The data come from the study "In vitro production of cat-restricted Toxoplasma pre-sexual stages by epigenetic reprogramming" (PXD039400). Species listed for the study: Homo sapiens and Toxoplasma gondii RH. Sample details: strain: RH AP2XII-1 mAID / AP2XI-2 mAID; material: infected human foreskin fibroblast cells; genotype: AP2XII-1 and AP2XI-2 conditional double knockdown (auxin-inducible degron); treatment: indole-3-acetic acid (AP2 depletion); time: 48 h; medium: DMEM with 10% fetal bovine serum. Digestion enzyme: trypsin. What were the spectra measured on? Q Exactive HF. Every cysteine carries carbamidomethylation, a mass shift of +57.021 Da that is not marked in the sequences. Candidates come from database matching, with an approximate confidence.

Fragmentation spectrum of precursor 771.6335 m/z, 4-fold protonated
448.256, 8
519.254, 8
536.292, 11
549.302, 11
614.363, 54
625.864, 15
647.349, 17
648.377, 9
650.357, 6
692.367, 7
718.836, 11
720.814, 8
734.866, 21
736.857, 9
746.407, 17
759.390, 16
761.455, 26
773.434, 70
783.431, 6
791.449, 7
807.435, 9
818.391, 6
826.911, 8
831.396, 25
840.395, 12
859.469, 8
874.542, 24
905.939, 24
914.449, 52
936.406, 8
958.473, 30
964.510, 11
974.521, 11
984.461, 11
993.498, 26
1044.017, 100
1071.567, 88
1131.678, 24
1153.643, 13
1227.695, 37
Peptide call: KPESEVDAQHSSPSSLFWPDIVETLER (low, 60%) / other (low, 40%)
Measured neutral mass: 3082.505 Da
Interpreted peaks:
  746.407 y6
  974.521 y8 +DI
  1071.567 y9 +P
  536.292 y9^2
  759.390 y12^2 +LFW
  984.461 b9
  840.395 b16^2
  831.396 b16-H2O^2
Probable co-eluting peptide: QLAPSGLLLVTGPFK/2 at m/z 770.96, with y4 448.256, y5 549.302, y7 761.455, y8 874.542, y11 1131.678